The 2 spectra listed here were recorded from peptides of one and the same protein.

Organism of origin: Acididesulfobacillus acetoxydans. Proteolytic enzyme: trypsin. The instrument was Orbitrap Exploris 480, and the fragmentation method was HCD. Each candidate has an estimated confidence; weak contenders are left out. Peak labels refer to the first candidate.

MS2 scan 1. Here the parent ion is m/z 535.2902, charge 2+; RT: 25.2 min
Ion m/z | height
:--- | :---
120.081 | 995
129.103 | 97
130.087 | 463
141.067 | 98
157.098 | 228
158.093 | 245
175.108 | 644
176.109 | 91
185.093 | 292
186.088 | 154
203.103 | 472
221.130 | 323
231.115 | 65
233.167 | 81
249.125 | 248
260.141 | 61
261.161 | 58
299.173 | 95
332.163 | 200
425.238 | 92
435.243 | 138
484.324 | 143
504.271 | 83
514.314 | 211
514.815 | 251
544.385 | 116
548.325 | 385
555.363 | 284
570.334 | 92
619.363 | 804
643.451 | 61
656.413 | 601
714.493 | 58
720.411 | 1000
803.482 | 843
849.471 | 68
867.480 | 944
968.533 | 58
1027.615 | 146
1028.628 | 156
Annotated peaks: 435.243 -> y3 +M(+15.99)LR | 548.325 -> y4 +L | 619.363 -> y5 +A | 720.411 -> y6 +T | 867.480 -> y7 +F | 968.533 -> y8 +T | 203.103 -> b2 +TT | 158.093 -> y1-NH3 | 484.324 -> y4-CH4SO | 555.363 -> y5-CH4SO | 656.413 -> y6-CH4SO | 803.482 -> y7-CH4SO | 849.471 -> y7-H2O | 425.238 -> y7-H2O 2+ | 185.093 -> b2-H2O | 332.163 -> b3-H2O | 175.108 -> a2 | 221.130 -> int(TF-CO) | 231.115 -> int(TF-H2O) | 249.125 -> int(TF) | 120.081 -> immonium F
Candidate peptides:
#1 TTFTALM(+15.99)LR: 99%
Probable second peptide in the scan: NALFEPSEAVGIVKK, 3+, precursor 534.64. Ions: 186.088 -> b2 | 299.173 -> b3 | 544.385 -> y5 | 643.451 -> y6 | 714.493 -> y7 | 1027.615 -> y10

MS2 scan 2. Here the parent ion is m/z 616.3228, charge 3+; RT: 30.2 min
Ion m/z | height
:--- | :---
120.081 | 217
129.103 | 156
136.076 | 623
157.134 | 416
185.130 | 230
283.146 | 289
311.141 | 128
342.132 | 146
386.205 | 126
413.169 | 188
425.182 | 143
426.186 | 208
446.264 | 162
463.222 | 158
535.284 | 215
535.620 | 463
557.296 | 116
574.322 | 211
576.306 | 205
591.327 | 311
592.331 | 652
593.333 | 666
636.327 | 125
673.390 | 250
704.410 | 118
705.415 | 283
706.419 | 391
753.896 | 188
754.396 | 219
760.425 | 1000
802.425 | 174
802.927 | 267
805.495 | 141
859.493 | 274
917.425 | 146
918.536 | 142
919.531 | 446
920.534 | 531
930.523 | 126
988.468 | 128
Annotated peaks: 446.264 -> y4 | 574.322 -> y5 +Q | 673.390 -> y6 +V | 760.425 -> y7 +S | 859.493 -> y8 +V | 930.523 -> y9 +A | 636.327 -> y12 2+ +PDE | 185.130 -> b2 +AL | 463.222 -> b4 +YD | 576.306 -> b5 +L | 917.425 -> b8 +PDE | 988.468 -> b9 +A | 129.103 -> y1-H2O | 557.296 -> y5-NH3 | 157.134 -> a2 | 342.132 -> int(PDE) | 386.205 -> int(SVQA) | 413.169 -> int(PDEA) | 136.076 -> immonium Y
Candidate peptides:
#1 ALYDLPDEAVSVQAVEK: 99%

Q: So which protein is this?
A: CobQ/CobB/MinD/ParA nucleotide binding domain protein (DEACI_0223, A0A8S0X144).

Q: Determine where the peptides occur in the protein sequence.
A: TTFTALMLR (16-24), ALYDLPDEAVSVQAVEK (228-244).

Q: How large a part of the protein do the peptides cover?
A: A total of 26 of 253 residues (10%).